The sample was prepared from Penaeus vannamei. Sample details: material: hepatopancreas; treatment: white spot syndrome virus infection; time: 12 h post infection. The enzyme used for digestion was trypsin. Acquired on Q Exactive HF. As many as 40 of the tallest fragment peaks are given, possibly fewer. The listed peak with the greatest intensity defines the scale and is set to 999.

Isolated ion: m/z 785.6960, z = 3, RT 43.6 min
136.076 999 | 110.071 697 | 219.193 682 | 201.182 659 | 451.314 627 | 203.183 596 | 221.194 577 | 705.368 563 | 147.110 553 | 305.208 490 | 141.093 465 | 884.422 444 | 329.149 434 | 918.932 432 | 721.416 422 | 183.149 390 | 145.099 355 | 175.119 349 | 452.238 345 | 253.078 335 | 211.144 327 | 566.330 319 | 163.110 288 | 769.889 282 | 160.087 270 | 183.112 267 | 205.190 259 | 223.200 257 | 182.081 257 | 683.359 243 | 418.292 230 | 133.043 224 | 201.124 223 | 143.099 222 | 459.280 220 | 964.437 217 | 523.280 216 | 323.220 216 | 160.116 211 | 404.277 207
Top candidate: [iTRAQ8plex]-K[iTRAQ8plex]C[Carbamidomethyl]SFYDENDC[Carbamidomethyl]VFY (confidence 99%)
Calculated mass: 2354.0809 Da
Precursor mass error: -6.2 ppm
Share of listed intensity explained: 24%
Cleavages seen: 7 of 12
Protein: Integrin beta (C7M84_005028, A0A3R7N3K8)
Protein positions: 624-636
Order taken from the database: K1-F4, Y5-D6, N8-D9
Peak labels: 133.043 -> imm C(cam), 136.076 -> imm Y, 182.081 -> y1, 329.149 -> y2, 566.330 -> b4++, 705.368 -> b6++, 769.889 -> b7++, 884.422 -> b9++, 964.437 -> b10++